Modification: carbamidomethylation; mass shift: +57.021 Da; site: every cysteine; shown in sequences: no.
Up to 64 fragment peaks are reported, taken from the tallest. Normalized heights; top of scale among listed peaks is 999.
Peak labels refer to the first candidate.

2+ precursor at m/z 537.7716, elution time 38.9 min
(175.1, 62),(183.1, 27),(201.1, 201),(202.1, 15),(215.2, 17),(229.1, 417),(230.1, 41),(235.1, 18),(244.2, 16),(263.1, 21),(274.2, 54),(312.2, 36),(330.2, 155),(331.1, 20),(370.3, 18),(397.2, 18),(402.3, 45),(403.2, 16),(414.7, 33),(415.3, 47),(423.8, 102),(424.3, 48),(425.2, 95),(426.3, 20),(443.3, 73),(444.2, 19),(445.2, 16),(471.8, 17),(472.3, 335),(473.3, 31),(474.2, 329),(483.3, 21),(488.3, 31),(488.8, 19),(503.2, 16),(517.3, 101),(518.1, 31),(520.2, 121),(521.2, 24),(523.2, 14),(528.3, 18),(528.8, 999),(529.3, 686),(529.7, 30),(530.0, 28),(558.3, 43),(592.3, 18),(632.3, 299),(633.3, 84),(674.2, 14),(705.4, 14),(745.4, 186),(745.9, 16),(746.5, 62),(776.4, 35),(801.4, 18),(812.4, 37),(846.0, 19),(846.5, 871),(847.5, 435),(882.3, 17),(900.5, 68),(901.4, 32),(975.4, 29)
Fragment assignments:
mz,ion
175.1,y1
274.2,y2
402.3,y3
517.3,y4
632.3,y5
745.4,y6
846.5,y7
423.8,y7++
975.4,y8
488.3,y8++
229.1,b2
330.2,b3
443.3,b4
558.3,b5
900.5,b8
312.2,b3-H2O
425.2,b4-H2O
201.1,a2
528.8,precursor-H2O++
403.2,y3 M+1
444.2,b4 M+1
518.1,y4 M+1
633.3,y5 M+1
847.5,y7 M+1
901.4,b8 M+1
Top hit: VETLDDQVR
Assignment confidence: confident, 99%
Monoisotopic mass: 1073.5353 Da
Share of listed intensity explained: 66%
Bond coverage: 8 of 8
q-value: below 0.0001
Taxon: Prymnesium parvum
Residues the ladder does not order: none

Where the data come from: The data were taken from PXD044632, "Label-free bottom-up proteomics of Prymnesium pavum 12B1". In terms of species, the sample is from Prymnesium parvum. Sample details: strain: 12B1; material: lyophilized cell pellet; extract: tryptic peptides (urea/SDS lysate). Proteins were subjected to digestion with trypsin. Instrument: Orbitrap Fusion, CID. Fragment tolerance: 0.5 m/z.